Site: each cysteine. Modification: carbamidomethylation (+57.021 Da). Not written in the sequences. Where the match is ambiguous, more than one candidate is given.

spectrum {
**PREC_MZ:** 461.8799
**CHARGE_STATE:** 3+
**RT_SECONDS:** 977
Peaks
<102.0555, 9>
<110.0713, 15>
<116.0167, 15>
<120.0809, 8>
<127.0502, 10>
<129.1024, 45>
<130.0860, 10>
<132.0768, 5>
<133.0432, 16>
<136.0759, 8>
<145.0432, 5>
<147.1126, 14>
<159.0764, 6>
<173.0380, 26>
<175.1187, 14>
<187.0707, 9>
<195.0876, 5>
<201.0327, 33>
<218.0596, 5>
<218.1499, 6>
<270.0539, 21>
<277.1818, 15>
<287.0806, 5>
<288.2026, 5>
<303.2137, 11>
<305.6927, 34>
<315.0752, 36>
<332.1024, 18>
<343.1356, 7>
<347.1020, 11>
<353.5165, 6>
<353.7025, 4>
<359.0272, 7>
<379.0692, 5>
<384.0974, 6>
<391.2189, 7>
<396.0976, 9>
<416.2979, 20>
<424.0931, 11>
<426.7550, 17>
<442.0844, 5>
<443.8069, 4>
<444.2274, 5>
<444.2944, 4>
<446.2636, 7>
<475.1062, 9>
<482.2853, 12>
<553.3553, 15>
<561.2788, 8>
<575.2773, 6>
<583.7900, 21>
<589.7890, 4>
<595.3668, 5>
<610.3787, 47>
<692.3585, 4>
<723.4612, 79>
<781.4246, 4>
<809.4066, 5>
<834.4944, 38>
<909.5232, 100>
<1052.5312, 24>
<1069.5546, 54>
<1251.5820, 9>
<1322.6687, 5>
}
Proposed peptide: CGN[Ammonia-loss]CGELGHIRK
How sure: likely, 75%
Measured neutral mass: 1382.618 Da
Interpreted peaks: 147.1126 y_1 | 303.2137 y_2 | 416.2979 y_3 | 553.3553 y_4 | 277.1818 y_4^2 | 610.3787 y_5 | 305.6927 y_5^2 | 723.4612 y_6 | 426.7550 y_7^2 | 909.5232 y_8 | 1069.5546 y_9 | 583.7900 y_10^2 | 218.0596 b_2 | 315.0752 b_3 | 475.1062 b_4 | 129.1024 y_1-18 | 130.0860 y_1-17 | 834.4944 y_7-18 | 446.2636 y_8-18^2 | 1052.5312 y_9-17 | 575.2773 y_10-17^2 | 133.0432 a_1 | 287.0806 a_3 | 159.0764 internal GE-28 | 187.0707 internal GE | 195.0876 internal GH | 347.1020 internal CGE | 102.0555 immonium E | 110.0713 immonium H

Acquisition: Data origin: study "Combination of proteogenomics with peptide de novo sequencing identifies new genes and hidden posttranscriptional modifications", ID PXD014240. organism=Sordaria macrospora. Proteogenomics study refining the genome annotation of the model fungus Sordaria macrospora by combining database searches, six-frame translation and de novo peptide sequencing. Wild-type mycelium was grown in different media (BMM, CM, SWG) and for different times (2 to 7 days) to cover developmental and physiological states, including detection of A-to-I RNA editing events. The sample: strain: R19027 (wild type); genotype: wild type; genome: PRJNA391581; material: mycelium; time: 7 days; medium: BMM liquid medium; method: trypsin digestion, pH 8. Protein digestion was performed with trypsin.